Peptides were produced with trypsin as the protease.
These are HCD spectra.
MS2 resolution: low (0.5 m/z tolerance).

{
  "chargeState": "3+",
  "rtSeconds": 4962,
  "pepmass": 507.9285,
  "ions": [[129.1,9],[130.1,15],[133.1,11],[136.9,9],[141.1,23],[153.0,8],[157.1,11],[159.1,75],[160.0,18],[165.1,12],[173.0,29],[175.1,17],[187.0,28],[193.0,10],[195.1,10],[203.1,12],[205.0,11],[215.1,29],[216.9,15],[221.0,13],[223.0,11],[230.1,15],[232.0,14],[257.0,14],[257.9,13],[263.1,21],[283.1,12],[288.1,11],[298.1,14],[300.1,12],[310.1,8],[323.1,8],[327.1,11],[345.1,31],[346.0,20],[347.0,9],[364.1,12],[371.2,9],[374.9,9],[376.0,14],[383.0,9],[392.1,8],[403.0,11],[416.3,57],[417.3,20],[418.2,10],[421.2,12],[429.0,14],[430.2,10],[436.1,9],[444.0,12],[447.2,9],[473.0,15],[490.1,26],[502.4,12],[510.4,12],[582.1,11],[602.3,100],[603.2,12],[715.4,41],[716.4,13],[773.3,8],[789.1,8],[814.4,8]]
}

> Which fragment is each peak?
y1 +R (175.1), y2 +G (232.0), y4 +AI (416.3), y5 +W (602.3), y6 +L (715.4), y7 +V (814.4), b2 +DA (187.0), y1-H2O (157.1), y2-NH3 (215.1), b4-H2O or y3-H2O (327.1), b4 or y3 (345.1), W immonium (159.1), y4 13C (417.3), y5 13C (603.2), y6 13C (716.4)

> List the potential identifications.
* DAGTFDTVLWAIGR	very high, 99%

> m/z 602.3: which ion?
The signal at m/z 602.3 corresponds to y5, namely the last 5 residues (WAIGR), charge 1+.

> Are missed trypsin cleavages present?
None present.